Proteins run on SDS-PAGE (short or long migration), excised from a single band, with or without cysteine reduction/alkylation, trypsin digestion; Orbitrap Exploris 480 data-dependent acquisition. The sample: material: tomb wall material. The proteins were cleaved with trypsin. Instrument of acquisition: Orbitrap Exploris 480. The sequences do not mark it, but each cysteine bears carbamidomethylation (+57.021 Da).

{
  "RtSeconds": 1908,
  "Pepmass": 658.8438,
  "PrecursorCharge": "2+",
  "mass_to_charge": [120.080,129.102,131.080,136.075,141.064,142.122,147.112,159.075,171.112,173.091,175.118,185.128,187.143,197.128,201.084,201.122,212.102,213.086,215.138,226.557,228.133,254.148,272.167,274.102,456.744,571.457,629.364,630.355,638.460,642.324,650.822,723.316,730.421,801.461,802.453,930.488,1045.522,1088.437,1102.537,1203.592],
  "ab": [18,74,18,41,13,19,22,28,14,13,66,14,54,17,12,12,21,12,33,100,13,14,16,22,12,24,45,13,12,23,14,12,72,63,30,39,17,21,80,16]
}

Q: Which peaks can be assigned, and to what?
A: y1 175.118 | y6 629.364 | y7 730.421 | y8 801.461 | y9 930.488 | y10 1045.522 | y11 1102.537 | y12 1203.592 | b2 215.138 | y9-H2O 2+ 456.744 | b2-H2O 197.128 | b3-H2O 254.148 | a2 187.143 | int TG-CO 131.080 | int TG-H2O 141.064 | int TG 159.075 | int AT 173.091 | int EA 201.084 | int NI 228.133 | int TGD 274.102

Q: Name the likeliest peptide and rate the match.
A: LTGDEATGANIVR (99%)

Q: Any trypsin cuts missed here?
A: The peptide contains none.

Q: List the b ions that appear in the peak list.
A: b2.

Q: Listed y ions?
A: y1, y6, y7, y8, y9, y10, y11 and y12.

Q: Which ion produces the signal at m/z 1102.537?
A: Assignment for m/z 1102.537: y11, i.e. the last 11 residues (GDEATGANIVR), charge 1+.